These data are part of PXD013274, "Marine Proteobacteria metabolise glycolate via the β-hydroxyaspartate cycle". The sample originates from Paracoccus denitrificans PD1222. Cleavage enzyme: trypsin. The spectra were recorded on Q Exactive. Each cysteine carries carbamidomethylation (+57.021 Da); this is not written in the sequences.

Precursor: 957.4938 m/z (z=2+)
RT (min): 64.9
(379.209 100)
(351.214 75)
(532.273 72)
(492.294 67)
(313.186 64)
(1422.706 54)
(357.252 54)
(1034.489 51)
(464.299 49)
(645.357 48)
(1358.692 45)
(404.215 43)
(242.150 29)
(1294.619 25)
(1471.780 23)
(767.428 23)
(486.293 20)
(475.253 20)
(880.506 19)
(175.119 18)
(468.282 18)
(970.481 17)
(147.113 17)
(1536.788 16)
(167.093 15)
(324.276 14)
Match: LAGHLGAFIGQM[+15.9949]TDEPIK
Probability: 99%
Other possibilities: n/a
Molecular formula: C85H136N22O26S
Error: +0.7 ppm
Cleavages seen: 8 of 17
From protein: D-3-phosphoglycerate dehydrogenase (Pden_0814, A1B082)
Location: 332-349
Measured neutral mass: 1912.973 Da
Fragment annotation:
y1+ 147.113
b3+ 242.150
a4+ 351.214
y3+ 357.252
b4+ 379.209
a5+ 464.299
y4-H2O+ 468.282
y4+ 486.293
b5+ 492.294
b8+ 767.428
b9+ 880.506
y9-CH4SO+ 970.481
y9+ 1034.489
y13-CH4SO+ 1358.692
y13+ 1422.706
y14-CH4SO+ 1471.780